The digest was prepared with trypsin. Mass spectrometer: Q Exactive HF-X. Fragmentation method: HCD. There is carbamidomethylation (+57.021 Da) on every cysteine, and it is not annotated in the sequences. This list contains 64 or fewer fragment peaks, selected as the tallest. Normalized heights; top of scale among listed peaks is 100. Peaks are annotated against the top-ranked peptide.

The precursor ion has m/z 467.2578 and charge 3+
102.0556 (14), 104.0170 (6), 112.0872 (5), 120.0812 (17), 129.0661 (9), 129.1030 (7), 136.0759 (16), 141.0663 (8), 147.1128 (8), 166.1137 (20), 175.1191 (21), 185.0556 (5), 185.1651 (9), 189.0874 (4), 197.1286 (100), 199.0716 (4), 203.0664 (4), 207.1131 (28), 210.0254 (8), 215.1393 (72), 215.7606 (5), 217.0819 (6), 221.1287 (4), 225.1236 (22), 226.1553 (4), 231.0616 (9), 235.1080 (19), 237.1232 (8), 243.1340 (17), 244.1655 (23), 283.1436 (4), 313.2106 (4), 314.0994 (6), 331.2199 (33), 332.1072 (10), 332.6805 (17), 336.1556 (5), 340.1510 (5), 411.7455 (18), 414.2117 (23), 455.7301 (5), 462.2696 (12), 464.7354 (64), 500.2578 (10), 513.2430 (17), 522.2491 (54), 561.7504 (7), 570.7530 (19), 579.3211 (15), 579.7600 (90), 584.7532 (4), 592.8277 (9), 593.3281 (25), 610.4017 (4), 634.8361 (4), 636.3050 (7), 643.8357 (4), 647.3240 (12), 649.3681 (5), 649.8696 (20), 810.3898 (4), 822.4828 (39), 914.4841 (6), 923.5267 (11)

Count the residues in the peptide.
Peptide length = 12 residues.

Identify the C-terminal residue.
Lysine, i.e. K.

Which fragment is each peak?
147.1128 (y1) | 244.1655 (y2) | 610.4017 (y5) | 822.4828 (y7) | 411.7455 (y7²⁺) | 923.5267 (y8) | 462.2696 (y8²⁺) | 579.3211 (y10²⁺) | 643.8357 (y11²⁺) | 243.1340 (b2) | 129.1030 (y1-H2O) | 226.1553 (y2-H2O) | 634.8361 (y11-H2O²⁺) | 225.1236 (b2-H2O) | 215.1393 (a2) | 336.1556 (SFT internal) | 102.0556 (E immonium) | 112.0872 (R-NH3 immonium) | 120.0812 (F immonium)

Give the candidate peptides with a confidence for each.
LESFTPDRPLPK (secure, 99%)

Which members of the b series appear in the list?
b2.

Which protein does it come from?
D-3-phosphoglycerate dehydrogenase (PDGH, D7FLK7), residues 804 to 815.

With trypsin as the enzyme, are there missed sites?
Missed cleavages: none.